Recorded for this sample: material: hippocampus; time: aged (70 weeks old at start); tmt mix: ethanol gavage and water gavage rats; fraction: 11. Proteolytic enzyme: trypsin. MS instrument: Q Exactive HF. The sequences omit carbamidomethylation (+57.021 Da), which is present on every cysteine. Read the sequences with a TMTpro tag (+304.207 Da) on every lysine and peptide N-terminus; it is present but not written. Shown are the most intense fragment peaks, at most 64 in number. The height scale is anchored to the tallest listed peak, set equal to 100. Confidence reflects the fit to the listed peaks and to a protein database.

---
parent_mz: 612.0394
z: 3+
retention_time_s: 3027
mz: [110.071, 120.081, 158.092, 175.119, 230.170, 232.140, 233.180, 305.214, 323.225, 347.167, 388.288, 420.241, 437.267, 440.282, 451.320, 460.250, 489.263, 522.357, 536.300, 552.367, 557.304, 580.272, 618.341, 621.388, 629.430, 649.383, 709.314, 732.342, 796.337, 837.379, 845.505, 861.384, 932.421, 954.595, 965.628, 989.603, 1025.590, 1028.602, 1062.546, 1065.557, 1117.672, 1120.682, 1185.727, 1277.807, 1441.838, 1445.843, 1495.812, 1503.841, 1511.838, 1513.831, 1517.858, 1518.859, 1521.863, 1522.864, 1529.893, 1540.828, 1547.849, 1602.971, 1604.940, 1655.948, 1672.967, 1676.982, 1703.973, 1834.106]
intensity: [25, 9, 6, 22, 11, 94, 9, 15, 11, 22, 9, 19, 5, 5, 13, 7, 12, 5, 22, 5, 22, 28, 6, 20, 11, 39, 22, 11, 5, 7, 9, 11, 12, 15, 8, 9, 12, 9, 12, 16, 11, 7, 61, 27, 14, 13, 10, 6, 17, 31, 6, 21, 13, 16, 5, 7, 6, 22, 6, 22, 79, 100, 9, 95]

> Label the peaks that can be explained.
y1 = 175.119, y2 = 232.140, y3 = 347.167, y4 = 460.250, y5 = 557.304, y6 = 989.603, y8 = 1185.727, b3 = 536.300, b4 = 649.383, b6 = 845.505, b7 = 1277.807, b10 = 1602.971, y1-NH3 = 158.092, a4 = 621.388, prec = 1834.106, internal PVK = 629.430, internal PVKPLN(deam) = 954.595, whole tag = 305.214

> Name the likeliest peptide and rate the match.
SSGIPVKPLN(deam)GR - near certain, 99%

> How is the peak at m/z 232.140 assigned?
It is y2 at m/z 232.140: the last 2 residues (GR), charge 1+.

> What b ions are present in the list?
b3, b4, b6, b7 and b10.

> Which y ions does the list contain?
y1, y2, y3, y4, y5, y6 and y8.